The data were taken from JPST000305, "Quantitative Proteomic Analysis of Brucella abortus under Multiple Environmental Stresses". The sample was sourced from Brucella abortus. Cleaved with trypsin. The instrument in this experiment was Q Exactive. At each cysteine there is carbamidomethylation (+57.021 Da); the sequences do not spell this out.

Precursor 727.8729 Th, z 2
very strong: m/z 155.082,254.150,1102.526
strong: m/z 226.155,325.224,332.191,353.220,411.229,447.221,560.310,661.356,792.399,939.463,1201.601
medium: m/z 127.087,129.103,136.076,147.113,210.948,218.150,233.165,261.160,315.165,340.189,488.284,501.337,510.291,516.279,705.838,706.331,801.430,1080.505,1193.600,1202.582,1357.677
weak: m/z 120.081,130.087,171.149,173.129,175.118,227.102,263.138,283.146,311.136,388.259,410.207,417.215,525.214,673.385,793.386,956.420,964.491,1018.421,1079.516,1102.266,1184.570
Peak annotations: immonium F at 120.081; a2 at 127.087; y1-H2O at 129.103; y1-NH3 at 130.087; immonium Y at 136.076; y1 at 147.113; b2 at 155.082; y2 at 218.150; a3 at 226.155; b3 at 254.150; VY internal at 263.138; y3-NH3 at 315.165; a4 at 325.224; y3 at 332.191; b4 at 353.220; VYF internal at 410.207; y4 at 447.221; b5 at 516.279; y5 at 560.310; y6 at 661.356; y7 at 792.399; y8 at 939.463; y9 at 1102.526; y10-NH3 at 1184.570; y10 at 1201.601; y12 at 1357.677
Best candidate: PGVVYFMTIDNAK
Estimated probability: 99%
Alternatives: none found
Modified residues: none; Elemental formula: C67H103N15O19S; Explained intensity: 78%; Bonds covered: 12 of 12; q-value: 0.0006; Protein: 3-hydroxyacyl-[acyl-carrier-protein] dehydratase FabZ (fabZ, P0C104); Protein positions: 91-103; Observed mass: 1453.731 Da; Order taken from the database: none